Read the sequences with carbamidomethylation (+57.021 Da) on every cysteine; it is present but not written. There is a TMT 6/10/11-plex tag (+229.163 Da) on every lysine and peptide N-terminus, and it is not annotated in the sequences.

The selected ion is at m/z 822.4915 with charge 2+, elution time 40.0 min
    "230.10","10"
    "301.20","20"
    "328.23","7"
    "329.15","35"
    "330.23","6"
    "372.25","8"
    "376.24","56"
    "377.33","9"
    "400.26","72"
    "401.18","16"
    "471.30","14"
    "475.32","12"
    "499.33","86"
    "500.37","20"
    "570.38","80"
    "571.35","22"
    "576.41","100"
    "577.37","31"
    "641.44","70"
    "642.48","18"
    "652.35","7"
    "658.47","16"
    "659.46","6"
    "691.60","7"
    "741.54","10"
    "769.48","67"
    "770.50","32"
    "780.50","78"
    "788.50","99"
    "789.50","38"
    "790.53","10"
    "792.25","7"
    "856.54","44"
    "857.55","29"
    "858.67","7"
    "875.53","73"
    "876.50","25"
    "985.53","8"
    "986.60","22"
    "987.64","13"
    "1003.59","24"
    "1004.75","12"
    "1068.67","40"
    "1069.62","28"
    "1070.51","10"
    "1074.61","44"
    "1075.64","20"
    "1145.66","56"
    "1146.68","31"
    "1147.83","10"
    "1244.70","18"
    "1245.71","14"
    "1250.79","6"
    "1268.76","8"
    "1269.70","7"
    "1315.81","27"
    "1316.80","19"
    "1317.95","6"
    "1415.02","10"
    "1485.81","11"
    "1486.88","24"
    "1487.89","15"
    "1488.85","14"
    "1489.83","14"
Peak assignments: a1 = 301.20, b1 = 329.15, a2 = 372.25, y1 = 376.24, y1 isotope = 377.33, b2 = 400.26, b2 isotope = 401.18, a3 = 471.30, y2 = 475.32, b3 = 499.33, b3 isotope = 500.37, b4 = 570.38, b4 isotope = 571.35, y3 = 576.41, y3 isotope = 577.37, b5 = 641.44, b5 isotope = 642.48, y11 2+ = 658.47, y4 = 691.60, a6 = 741.54, b6 = 769.48, b6 isotope = 770.50, y5 = 788.50, y5 isotope = 789.50, b7 = 856.54, y6 = 875.53, y6 isotope = 876.50, y7-H2O = 985.53, y7-NH3 = 986.60, y7-NH3 isotope = 987.64, y7 = 1003.59, y7 isotope = 1004.75, b9 = 1068.67, b9 isotope = 1069.62, y8 = 1074.61, y8 isotope = 1075.64, y9 = 1145.66, y9 isotope = 1146.68, y10 = 1244.70, y10 isotope = 1245.71, b11-H2O = 1250.79, b11 = 1268.76, b11 isotope = 1269.70, y11 = 1315.81, y11 isotope = 1316.80
Best match: VAVAAQSPDTVK
Assignment confidence: firm, 99%
Runners-up: n/a
Modified residues: only the fixed ones | Elemental formula: C67[13C]8H128N16[15N]2O22 | From protein: ATPase F1/V1/A1 complex alpha/beta subunit nucleotide-binding domain-containing protein (PECAL_1P30970, A0A8J2WYC1) | Position in protein: 221-232 | Residues whose order the peaks leave open: none

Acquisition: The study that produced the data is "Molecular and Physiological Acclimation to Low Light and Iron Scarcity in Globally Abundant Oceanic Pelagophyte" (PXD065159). The specimen is from Pelagomonas calceolata. The peptides come from proteins digested with trypsin. Instrument: LTQ Orbitrap Velos; fragmentation: CID. MS2 resolution: low (0.5 m/z tolerance).